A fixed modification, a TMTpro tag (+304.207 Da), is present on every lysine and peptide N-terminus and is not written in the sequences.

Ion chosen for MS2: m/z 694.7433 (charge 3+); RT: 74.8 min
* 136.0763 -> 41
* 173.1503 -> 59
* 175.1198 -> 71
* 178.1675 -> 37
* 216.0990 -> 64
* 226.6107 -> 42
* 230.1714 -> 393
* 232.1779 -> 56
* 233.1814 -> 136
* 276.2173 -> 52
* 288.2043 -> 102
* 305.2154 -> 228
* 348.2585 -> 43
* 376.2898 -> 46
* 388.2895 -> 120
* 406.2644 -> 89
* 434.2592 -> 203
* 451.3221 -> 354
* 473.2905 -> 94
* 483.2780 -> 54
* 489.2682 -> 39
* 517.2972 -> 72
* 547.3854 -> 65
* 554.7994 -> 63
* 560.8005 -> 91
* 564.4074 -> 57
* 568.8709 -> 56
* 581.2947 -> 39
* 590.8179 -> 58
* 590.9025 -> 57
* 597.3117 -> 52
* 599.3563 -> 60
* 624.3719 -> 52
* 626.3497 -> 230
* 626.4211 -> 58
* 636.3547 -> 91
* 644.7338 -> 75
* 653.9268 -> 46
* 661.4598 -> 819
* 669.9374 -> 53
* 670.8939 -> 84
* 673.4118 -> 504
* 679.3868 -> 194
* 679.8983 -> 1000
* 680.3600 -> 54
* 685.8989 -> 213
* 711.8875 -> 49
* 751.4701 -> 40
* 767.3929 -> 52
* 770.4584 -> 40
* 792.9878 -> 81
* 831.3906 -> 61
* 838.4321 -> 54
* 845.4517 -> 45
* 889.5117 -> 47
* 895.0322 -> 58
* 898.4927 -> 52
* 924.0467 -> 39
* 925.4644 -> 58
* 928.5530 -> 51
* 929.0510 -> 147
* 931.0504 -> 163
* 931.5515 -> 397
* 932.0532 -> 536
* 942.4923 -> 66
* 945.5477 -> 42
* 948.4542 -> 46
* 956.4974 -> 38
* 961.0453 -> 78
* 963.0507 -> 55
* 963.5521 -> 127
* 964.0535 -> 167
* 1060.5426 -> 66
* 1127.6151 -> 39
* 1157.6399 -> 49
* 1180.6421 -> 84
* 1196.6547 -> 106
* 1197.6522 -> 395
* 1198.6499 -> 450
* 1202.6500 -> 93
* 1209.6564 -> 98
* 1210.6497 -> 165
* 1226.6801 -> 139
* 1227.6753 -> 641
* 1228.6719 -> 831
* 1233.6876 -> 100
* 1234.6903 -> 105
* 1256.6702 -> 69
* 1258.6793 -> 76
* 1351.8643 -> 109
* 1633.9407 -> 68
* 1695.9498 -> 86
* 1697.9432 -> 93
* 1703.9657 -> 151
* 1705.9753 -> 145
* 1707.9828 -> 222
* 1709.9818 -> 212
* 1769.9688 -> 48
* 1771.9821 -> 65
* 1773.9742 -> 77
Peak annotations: {"661.4598": "y3", "673.4118": "prec-CH4SO(3+)", "451.3221": "y1", "305.2154": "tag ion", "434.2592": "b1", "406.2644": "a1", "517.2972": "b2-CH4SO", "547.3854": "y4(2+)", "831.3906": "b4", "626.4211": "y6(2+)", "925.4644": "b6-CH4SO", "564.4074": "y2", "590.9025": "y5(2+)", "680.3600": "b3-CH4SO", "838.4321": "b5-CH4SO", "669.9374": "y7(2+)", "767.3929": "b4-CH4SO", "136.0763": "immonium Y", "751.4701": "y8(2+)", "581.2947": "b2"}
Candidate sequences:
#1 EM[Oxidation]YSASKPLK | 90%
Modifications: oxidation on M2 | Formula: C75[13C]21H159N15[15N]6O26S | Monoisotopic mass: 2081.2012 Da | Intensity explained: 21% | Backbone bonds with an ion: 9 of 9 | Measured neutral mass: 2081.208 Da

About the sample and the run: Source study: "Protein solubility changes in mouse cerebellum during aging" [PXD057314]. Organism: Mus musculus. Sample conditions: run type: fraction series; material: cerebellum; fraction: 20. The peptides result from digestion with trypsin. The fragmentation method was HCD, and the measurements were made on Orbitrap Exploris 480.